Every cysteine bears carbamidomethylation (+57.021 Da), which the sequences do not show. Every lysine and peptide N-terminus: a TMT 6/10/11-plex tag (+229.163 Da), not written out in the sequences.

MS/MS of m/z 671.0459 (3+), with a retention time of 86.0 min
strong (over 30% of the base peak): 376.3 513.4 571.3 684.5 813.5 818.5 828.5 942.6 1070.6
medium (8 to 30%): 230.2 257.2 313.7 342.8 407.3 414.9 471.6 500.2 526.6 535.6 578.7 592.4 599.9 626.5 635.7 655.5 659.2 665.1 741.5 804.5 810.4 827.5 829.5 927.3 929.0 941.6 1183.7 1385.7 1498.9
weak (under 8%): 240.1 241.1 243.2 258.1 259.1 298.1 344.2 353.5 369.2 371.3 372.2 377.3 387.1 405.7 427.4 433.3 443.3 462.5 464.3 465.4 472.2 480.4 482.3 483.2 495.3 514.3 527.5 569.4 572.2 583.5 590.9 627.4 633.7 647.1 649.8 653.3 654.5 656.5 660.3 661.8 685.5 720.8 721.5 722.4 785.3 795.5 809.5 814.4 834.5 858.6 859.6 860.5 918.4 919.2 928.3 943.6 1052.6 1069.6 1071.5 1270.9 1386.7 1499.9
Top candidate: NVQLEEQISDLHK [99%]
PTMs: only the fixed ones
Chemical formula: C82[13C]8H149N21[15N]2O28
Monoisotopic mass: 2010.1151 Da
Matched intensity: 75%
Protein: TNF receptor-associated factor 5 (TRAF5, O00463)
Position in protein: 257-269
Neutral mass: 2010.116 Da
Order not fixed by the main ion series: none
Fragment ions: 257.2 y2^2 | 313.7 y3^2 | 342.8 b4^2 | 344.2 b1 | 371.3 y4^2 | 376.3 y1 | 377.3 y1 iso1 | 407.3 b5^2 | 414.9 y5^2 | 443.3 b2 | 471.6 y6^2 | 495.3 y2-H2O | 513.4 y2 | 514.3 y2 iso1 | 535.6 y7^2 | 571.3 b3 | 572.2 b3 iso1 | 592.4 b8^2 | 599.9 y8^2 | 626.5 y3 | 627.4 y3 iso1 | 635.7 b9^2 | 655.5 y9-H2O^2 | 665.1 precursor-H2O^3 | 684.5 b4 | 685.5 b4 iso1 | 741.5 y4 | 795.5 b5-H2O | 813.5 b5 | 814.4 b5 iso1 | 818.5 b12^2 | 828.5 y5 | 829.5 y5 iso1 | 834.5 y12^2 | 941.6 y6 | 942.6 b6 | 943.6 b6 iso1 | 1069.6 y7 | 1070.6 b7 | 1071.5 b7 iso1 | 1183.7 b8 | 1270.9 b9 | 1385.7 b10 | 1386.7 b10 iso1 | 1498.9 b11 | 1499.9 b11 iso1

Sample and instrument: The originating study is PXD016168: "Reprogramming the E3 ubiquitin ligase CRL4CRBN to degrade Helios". The sample was sourced from Homo sapiens. Sample details: run type: fraction series; strain: Jurkat; material: cells; health: T-cell acute lymphoblastic leukemia cell line; time: 4 hours; tmt channels: vehicle (DMSO) x3, ALV1 1 µM, ALV2 1 µM; fraction: 11. The protease used was trypsin. The instrument was Orbitrap Fusion Lumos, and the fragmentation method was CID. Fragment m/z values are accurate only to about 0.5.